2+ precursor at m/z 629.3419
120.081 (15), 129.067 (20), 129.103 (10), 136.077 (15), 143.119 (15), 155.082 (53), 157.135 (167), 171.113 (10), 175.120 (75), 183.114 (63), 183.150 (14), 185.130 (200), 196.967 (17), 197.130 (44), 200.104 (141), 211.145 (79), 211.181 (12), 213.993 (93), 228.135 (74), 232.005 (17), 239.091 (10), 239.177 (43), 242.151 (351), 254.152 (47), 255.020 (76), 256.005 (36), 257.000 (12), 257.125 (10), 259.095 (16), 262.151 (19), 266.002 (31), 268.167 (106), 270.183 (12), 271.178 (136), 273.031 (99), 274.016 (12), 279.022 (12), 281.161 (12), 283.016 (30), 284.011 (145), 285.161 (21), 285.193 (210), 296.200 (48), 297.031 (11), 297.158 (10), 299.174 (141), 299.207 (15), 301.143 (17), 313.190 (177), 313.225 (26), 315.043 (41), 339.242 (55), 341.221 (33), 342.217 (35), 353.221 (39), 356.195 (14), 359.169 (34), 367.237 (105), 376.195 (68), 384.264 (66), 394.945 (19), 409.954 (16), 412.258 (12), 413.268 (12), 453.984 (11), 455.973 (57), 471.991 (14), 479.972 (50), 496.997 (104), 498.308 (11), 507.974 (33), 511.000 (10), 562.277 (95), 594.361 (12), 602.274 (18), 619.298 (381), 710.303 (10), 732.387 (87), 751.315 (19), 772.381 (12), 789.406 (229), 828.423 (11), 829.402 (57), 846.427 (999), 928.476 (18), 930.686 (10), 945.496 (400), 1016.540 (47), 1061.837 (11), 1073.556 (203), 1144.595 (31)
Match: LAGAVGGLGWNSR
Probability: 0.99
Modifications: none
Backbone bonds with an ion: 12 of 12
Protein: Protein HEXIM2 (HEXIM2, Q96MH2)
Location: 58-70
Protein's organism: Homo sapiens
Residues the ladder does not order: none
Fragment annotation:
internal AG: 129.067
internal AV-28: 143.119
a2: 157.135
internal AV: 171.113
y1: 175.120
b2: 185.130
internal AGA: 200.104
internal GAV: 228.135
b3: 242.151
y2: 262.151
a4: 285.193
internal AGAV: 299.174
b4: 313.190
y3-17: 359.169
y3: 376.195
a5: 384.264
b5: 412.258
y4: 562.277
y5-17: 602.274
y5: 619.298
y6: 732.387
y7-17: 772.381
y7: 789.406
y8-18: 828.423
y8-17: 829.402
y8: 846.427
y9-17: 928.476
y9: 945.496
y10: 1016.540
y11: 1073.556
y12: 1144.595

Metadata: organism=Homo sapiens. Fragmentation was carried out by HCD.